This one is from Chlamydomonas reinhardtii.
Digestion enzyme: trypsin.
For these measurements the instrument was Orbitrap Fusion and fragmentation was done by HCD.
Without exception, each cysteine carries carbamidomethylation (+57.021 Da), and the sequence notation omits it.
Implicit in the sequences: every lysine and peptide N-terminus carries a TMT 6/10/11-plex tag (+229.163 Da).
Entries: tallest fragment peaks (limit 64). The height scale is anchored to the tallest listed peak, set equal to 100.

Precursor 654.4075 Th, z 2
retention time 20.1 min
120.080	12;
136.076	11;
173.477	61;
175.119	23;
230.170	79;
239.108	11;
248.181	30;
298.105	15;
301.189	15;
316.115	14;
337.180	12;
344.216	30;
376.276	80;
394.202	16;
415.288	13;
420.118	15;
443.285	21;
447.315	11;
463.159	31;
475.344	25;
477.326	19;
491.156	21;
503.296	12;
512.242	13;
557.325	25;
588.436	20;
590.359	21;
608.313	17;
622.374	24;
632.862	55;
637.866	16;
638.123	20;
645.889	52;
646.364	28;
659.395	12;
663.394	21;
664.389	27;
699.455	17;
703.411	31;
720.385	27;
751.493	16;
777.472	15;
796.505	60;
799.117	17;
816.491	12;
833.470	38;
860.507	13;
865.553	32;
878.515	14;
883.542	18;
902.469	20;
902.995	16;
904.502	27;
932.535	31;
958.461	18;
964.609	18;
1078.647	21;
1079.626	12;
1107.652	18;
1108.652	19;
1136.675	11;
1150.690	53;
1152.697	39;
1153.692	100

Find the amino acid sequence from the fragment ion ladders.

Neutral precursor mass: 1306.800 Da, from m/z 654.4075 at charge 2+.

We read the y series from the C-terminus, starting from water plus a proton (19.018):
y1 376.276: +357.258 = K(+229.16)
y2 475.344: +99.068 = V
y3 588.436: +113.092 = L/I
y4 751.493: +163.057 = Y
y6 964.609: +213.116 = maybe G + R, or N + V; order not shown
MH+ minus the last y ion: 343.20 = N with the terminal +229.16

b-ion ladder, read starting at the N-terminus, from a single proton (1.007):
b1 344.216: +343.209 = N with the terminal +229.16
b2 443.285: +99.069 = V
b3 557.325: +114.040 = N
b4 720.385: +163.060 = Y
b5 833.470: +113.085 = L/I
b6 932.535: +99.065 = V
What remains between the final b ion and the whole peptide (MH+, less water)? 357.26 = K(+229.16)

We match the spectrum to NVNYIVK, calculated mass 1306.801 Da. The steps do not tell L from I, so the letters chosen there are not shown by the ladders.

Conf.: secure, 99%
Assignments: y1 (376.28); tag ion (230.17); precursor-17(2+) (645.89); b5 (833.47); b6 (932.54); b1 (344.22); b4 (720.39); b3 (557.33); y2 (475.34); b2 (443.29); y3 (588.44); y6 (964.61); y4 (751.49); a2 (415.29); immonium Y (136.08)